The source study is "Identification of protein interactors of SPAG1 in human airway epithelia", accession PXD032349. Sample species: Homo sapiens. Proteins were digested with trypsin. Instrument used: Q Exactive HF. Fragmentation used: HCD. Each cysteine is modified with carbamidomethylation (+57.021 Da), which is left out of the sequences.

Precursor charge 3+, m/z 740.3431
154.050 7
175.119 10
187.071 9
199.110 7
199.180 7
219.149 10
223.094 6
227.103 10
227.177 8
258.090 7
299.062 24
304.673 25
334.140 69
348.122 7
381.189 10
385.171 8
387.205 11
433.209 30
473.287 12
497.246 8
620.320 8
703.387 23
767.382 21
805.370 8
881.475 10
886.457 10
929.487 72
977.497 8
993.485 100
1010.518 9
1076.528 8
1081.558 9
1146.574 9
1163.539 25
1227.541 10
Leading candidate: ADFVLMDTVSM[Oxidation]PEFM[Oxidation]ANLR, 80%; else ADFVLM[Oxidation]DTVSMPEFM[Oxidation]ANLR, 15%
Protein: Unconventional myosin-Id (MYO1D, O94832)
Taxon: Homo sapiens
Observed mass: 2218.007 Da
Fragment matches under the best match: {"993.485": "y8", "929.487": "y8-CH4SO", "334.140": "b3", "433.209": "b4", "703.387": "y6-CH4SO", "767.382": "y6", "473.287": "y4", "227.103": "int(PE)", "175.119": "y1", "1227.541": "y10", "187.071": "b2", "497.246": "y8++", "620.320": "y5", "1076.528": "y9-CH4SO", "348.122": "int(MDT)", "199.110": "int(PE-CO)"}